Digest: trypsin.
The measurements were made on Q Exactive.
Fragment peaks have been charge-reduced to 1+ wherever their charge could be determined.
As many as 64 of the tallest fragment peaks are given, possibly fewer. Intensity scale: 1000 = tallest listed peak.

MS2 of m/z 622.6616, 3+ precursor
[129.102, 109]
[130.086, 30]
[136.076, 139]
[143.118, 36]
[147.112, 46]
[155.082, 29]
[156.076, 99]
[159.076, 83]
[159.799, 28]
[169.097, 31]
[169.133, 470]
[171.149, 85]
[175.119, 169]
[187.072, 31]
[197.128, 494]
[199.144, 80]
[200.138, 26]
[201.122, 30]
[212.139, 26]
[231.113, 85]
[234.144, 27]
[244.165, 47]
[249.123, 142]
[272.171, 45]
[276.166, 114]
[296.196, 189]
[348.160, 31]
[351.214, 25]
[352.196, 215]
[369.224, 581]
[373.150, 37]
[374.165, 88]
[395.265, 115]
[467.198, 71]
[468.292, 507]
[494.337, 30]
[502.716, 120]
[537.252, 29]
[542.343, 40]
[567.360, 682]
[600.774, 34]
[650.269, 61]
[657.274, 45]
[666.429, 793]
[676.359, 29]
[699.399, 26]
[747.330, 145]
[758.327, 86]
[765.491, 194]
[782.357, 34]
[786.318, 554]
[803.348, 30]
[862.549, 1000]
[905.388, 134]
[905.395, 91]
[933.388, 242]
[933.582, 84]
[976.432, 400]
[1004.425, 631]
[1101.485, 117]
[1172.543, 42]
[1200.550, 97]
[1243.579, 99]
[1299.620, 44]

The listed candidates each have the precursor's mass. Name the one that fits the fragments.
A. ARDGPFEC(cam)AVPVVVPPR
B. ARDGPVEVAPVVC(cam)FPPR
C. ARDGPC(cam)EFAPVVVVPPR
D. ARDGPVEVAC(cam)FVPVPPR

It is C, ARDGPC(cam)EFAPVVVVPPR. b and y ion matches: 16 for A, 4 for B, 20 for C and 5 for D.

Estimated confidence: 0.99
Peak assignments: {"862.549": "y8", "666.429": "y6", "567.360": "y5", "1004.425": "b9", "369.224": "y3", "786.318": "b7", "468.292": "y4", "197.128": "PV internal", "169.133": "PV-28 internal", "976.432": "a9", "933.388": "b8", "352.196": "y3-17", "765.491": "y7", "296.196": "PVV internal", "175.119": "y1", "249.123": "b5^2", "502.716": "b9^2", "1101.485": "b10", "395.265": "PVVV internal", "1200.550": "b11", "905.395": "a8", "758.327": "a7", "171.149": "VV-28 internal", "933.582": "y9", "199.144": "VV internal", "467.198": "b8^2", "657.274": "b6", "272.171": "y2", "1299.620": "b12", "1172.543": "a11", "600.774": "b11^2", "169.097": "AP internal", "155.082": "GP internal", "676.359": "y12-18^2", "351.214": "y3-18"}